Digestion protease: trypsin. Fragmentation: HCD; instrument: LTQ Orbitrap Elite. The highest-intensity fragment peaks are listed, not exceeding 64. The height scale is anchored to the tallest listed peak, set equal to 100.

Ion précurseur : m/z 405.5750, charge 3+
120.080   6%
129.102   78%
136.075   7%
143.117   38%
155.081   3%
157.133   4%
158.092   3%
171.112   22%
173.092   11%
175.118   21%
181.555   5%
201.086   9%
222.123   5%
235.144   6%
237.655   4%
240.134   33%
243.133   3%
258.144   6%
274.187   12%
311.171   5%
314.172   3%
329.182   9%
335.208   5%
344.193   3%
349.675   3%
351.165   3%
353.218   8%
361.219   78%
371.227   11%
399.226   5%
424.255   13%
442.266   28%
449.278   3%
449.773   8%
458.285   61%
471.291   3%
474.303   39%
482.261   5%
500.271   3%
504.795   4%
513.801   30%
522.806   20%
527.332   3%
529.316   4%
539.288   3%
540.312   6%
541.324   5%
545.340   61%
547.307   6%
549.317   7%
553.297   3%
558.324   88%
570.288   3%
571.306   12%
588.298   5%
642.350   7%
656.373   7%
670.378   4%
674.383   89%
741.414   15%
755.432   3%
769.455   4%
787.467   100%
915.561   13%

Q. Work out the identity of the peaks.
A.
* 787.467 = y7
* 674.383 = y6
* 558.324 = y10 2+
* 361.219 = y3
* 545.340 = y5
* 458.285 = y8 2+
* 474.303 = y4
* 143.117 = a2
* 240.134 = internal-EK-H2O
* 513.801 = y9-H2O 2+
* 442.266 = internal-AEKL
* 171.112 = b2
* 175.118 = y1
* 522.806 = y9 2+
* 741.414 = b7
* 915.561 = y8
* 274.187 = y2
* 371.227 = internal-EKL
* 173.092 = internal-AE-CO
* 201.086 = internal-AE
* 329.182 = y6-NH3 2+
* 353.218 = internal-EKL-H2O
* 449.773 = y8-NH3 2+
* 656.373 = y6-H2O
* 549.317 = y10-H2O 2+
* 258.144 = internal-EK
* 670.378 = b6
* 769.455 = y7-H2O
* 237.655 = y4 2+
* 449.278 = y8-H2O 2+
* 158.092 = y1-NH3
* 243.133 = internal-LE
* 500.271 = internal-EKLE
* 527.332 = y5-H2O
* 344.193 = y3-NH3
* 314.172 = internal-LEA

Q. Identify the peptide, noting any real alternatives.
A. VAEKLEALSVR
ID confidence: 99%

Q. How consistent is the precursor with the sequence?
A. Calculated m/z 405.5750 implies an error of +0.1 ppm.

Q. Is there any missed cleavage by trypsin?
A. Count: 1. Location: after K4.